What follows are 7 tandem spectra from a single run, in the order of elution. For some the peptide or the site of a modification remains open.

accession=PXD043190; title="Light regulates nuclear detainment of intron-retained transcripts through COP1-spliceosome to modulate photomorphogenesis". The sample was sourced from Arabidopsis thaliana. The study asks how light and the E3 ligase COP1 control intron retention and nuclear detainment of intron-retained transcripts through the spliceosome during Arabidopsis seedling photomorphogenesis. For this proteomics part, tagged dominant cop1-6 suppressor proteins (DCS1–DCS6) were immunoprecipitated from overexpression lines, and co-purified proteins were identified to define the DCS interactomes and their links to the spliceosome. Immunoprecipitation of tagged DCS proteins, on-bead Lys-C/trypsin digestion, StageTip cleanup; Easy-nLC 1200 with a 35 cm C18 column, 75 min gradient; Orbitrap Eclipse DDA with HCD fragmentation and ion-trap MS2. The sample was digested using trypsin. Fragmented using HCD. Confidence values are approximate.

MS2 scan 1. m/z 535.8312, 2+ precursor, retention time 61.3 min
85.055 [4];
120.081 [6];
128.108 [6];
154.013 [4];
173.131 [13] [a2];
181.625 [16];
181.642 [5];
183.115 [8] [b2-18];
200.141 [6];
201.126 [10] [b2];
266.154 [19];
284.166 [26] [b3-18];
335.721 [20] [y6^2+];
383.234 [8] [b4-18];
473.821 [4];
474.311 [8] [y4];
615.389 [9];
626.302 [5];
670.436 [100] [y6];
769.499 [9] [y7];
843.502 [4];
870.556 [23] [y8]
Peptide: VTTVPVSVLR, probability 90%
Share of listed intensity explained: 72%

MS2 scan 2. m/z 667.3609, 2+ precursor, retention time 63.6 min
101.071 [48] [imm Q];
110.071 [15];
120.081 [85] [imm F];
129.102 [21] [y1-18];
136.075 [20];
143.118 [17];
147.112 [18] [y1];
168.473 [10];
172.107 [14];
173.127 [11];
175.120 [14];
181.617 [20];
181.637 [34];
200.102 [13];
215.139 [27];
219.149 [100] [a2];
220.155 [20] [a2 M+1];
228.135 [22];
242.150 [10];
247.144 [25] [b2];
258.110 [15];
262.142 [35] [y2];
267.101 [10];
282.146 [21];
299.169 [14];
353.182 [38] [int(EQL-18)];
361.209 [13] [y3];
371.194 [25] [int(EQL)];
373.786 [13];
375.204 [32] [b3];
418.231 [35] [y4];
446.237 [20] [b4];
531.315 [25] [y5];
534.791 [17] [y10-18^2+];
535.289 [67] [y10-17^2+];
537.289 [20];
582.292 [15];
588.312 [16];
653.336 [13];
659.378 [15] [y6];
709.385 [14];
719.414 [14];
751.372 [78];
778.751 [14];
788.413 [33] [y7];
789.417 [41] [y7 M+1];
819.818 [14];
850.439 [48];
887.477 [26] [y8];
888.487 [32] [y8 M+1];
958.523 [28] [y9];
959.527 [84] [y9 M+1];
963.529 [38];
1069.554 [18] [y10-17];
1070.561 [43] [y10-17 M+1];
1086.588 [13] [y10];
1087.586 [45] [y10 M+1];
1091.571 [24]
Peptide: FVQAVEQLGVDK picked at isotope +1, probability 99%
Share of listed intensity explained: 62%

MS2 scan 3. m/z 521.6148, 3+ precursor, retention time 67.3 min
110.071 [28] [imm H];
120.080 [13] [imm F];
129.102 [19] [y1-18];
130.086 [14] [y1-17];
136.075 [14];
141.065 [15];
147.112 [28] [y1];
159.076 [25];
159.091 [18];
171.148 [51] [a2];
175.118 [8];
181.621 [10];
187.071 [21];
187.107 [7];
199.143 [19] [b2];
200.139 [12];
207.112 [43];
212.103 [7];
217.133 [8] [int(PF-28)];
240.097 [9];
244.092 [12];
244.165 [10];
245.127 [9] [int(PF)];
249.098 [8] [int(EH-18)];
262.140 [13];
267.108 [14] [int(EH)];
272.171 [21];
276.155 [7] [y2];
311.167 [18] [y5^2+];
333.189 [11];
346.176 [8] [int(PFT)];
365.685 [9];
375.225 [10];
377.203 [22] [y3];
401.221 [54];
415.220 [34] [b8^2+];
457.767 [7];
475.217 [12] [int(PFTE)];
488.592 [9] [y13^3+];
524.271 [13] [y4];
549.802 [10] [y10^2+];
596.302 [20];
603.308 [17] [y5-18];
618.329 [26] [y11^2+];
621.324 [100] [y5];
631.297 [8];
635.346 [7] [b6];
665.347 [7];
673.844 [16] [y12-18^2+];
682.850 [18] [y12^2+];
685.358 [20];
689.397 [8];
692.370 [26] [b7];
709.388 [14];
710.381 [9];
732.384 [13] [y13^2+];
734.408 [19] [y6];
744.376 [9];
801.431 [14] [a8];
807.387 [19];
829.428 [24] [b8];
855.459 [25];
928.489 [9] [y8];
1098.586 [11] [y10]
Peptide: VVEHGLGHLPFTEK, probability 99%
Share of listed intensity explained: 57%

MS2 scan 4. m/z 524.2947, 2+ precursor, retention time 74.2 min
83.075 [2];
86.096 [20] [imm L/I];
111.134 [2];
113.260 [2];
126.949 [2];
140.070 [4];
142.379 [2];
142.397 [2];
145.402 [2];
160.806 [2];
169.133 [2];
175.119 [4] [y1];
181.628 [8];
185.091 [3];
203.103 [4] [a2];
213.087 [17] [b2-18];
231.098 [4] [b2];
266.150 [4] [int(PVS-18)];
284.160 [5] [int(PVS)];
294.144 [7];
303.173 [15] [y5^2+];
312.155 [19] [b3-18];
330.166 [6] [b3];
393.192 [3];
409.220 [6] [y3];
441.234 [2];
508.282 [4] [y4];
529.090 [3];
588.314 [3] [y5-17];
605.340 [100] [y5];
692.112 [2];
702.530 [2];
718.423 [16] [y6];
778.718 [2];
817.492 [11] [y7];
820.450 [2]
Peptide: ETVLPVSFR, probability 99%
Share of listed intensity explained: 81%

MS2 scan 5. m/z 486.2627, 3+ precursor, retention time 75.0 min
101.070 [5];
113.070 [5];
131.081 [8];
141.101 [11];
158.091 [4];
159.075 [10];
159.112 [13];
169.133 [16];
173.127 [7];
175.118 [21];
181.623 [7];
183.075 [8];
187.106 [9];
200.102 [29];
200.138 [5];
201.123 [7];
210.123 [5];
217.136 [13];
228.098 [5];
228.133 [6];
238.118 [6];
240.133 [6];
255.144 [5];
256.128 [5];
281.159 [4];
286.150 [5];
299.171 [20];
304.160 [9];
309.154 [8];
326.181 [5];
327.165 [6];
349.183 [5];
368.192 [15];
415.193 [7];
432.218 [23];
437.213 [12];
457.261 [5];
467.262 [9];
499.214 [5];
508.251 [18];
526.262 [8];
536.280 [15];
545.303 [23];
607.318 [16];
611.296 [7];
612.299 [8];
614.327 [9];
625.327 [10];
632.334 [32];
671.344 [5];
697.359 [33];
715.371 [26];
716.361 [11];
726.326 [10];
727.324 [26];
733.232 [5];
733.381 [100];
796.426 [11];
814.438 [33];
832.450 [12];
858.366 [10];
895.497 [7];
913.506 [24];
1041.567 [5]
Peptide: unknown

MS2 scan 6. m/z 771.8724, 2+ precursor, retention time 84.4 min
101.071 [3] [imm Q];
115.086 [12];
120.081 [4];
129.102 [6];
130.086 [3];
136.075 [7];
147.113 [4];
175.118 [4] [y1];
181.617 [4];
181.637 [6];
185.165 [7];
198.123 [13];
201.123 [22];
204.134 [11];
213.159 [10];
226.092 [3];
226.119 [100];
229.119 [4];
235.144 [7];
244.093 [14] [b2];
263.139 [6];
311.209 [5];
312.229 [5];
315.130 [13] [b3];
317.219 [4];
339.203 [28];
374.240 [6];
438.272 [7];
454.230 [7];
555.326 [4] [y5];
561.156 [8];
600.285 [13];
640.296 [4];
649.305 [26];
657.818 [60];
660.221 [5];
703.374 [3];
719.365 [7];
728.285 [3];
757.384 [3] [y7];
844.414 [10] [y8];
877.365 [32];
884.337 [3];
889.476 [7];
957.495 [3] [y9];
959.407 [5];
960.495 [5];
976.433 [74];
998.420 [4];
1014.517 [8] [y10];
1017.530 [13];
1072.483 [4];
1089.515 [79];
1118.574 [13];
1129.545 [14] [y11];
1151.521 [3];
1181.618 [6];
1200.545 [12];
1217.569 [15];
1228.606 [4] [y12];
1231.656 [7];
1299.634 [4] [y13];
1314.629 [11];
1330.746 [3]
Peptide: DQAVDGLSSDLN(-nh3)GIR, probability 35%

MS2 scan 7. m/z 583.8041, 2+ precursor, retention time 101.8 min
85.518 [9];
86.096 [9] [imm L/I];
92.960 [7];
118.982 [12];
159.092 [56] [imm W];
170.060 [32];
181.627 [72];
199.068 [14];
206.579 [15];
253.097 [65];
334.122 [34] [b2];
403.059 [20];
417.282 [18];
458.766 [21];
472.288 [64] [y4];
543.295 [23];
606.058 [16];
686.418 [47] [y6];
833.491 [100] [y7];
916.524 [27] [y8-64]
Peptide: WM(ox)FTIPSLR, probability 80%